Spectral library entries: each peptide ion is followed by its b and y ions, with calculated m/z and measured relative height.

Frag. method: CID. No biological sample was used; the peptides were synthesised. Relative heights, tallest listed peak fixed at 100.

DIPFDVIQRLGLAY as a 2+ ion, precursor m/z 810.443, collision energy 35
253.118   5 = y2+; 366.202   2 = y3+; 423.224   6 = y4+; 467.279   1 = y8++; 536.308   7 = y5+
542.793   3 = b9++; 574.327   1 = y10++; 599.335   4 = b10++; 627.846   21 = b11++; 684.388   75 = b12++
687.335   10 = b6+; 692.409   12 = y6+; 696.388   92 = y12++; 719.906   100 = b13++; 800.419   6 = b7+
820.468   14 = y7+; 928.477   9 = b8+; 933.552   7 = y8+; 1032.620   3 = y9+; 1084.579   12 = b9+
1147.647   2 = y10+; 1197.663   22 = b10+; 1254.684   13 = b11+; 1367.768   10 = b12+; 1391.768   5 = y12+

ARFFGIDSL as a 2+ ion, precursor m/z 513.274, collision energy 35
219.134   13 = y2+; 228.146   4 = b2+; 290.156   1 = b5++; 334.161   27 = y3+; 346.698   2 = b6++
375.214   4 = b3+; 404.211   3 = b7++; 447.727   52 = b8++; 477.756   1 = y8++; 504.266   100 = y5+
522.282   11 = b4+; 579.304   5 = b5+; 651.335   4 = y6+; 692.388   78 = b6+; 798.403   6 = y7+
807.415   29 = b7+; 894.447   25 = b8+

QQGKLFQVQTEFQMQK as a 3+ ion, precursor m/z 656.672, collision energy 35
257.124   7 = b2+; 275.171   4 = y2+; 278.166   2 = b5++; 314.146   2 = b3+; 341.173   6 = y5++
351.700   2 = b6++; 406.212   18 = y3+; 442.241   12 = b4+; 456.218   40 = y7++; 465.264   11 = b8++
520.247   36 = y8++; 529.293   11 = b9++; 534.270   22 = y4+; 555.325   4 = b5+; 569.782   21 = y9++
579.817   10 = b10++; 633.811   16 = y10++; 681.339   47 = y5+; 702.393   4 = b6+; 707.345   12 = y11++
717.872   7 = b12++; 763.887   11 = y12++; 781.902   9 = b13++; 810.381   42 = y6+; 830.452   12 = b7+
847.422   13 = b14++; 856.445   47 = y14++; 911.429   100 = y7+; 911.451   100 = b15++; 920.475   10 = y15++
929.520   9 = b8+; 1039.488   34 = y8+; 1057.579   2 = b9+; 1138.556   13 = y9+; 1158.627   1 = b10+
1266.615   1 = y10+; 1434.738   1 = b12+